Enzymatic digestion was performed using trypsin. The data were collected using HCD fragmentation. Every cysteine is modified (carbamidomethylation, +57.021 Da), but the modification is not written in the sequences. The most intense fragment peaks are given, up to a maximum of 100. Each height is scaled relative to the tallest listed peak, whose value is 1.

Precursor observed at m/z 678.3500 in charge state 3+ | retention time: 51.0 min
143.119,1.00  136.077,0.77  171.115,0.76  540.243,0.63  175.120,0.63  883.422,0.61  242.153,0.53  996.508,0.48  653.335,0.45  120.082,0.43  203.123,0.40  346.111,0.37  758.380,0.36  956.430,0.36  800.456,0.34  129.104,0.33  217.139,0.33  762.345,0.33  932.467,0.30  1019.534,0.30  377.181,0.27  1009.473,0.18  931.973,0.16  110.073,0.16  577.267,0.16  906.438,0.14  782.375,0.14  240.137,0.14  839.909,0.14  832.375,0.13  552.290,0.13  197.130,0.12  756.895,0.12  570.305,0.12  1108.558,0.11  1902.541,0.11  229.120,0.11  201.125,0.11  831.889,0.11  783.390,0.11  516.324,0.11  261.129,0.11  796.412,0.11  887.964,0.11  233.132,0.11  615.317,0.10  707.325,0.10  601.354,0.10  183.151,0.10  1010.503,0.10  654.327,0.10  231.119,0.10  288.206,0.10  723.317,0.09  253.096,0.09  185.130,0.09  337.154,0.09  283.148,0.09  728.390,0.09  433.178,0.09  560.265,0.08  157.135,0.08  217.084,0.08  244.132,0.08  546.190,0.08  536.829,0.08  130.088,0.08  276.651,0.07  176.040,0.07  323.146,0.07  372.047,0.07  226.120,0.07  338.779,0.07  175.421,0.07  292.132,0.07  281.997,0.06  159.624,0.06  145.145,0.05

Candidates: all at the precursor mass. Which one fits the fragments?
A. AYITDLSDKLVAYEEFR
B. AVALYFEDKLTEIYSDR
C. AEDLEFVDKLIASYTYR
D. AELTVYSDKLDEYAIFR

Selected: B, AVALYFEDKLTEIYSDR. Compare the matched b and y ions: 2 for A, 12 for B, 1 for C and 1 for D.

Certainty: 99%
Marked peaks: 120.08 imm F, 136.08 imm Y, 143.12 a2, 157.14 int. AL-CO, 171.12 b2, 175.12 y1, 185.13 int. AL, 242.15 b3, 244.13 int. DK, 377.18 y3, 540.24 y4, 653.34 y5, 758.38 y12(2+), 782.38 y6, 839.91 y13(2+), 883.42 y7, 931.97 y15(2+), 932.47 y15(2+) iso1, 996.51 y8, 1019.53 b9-H2O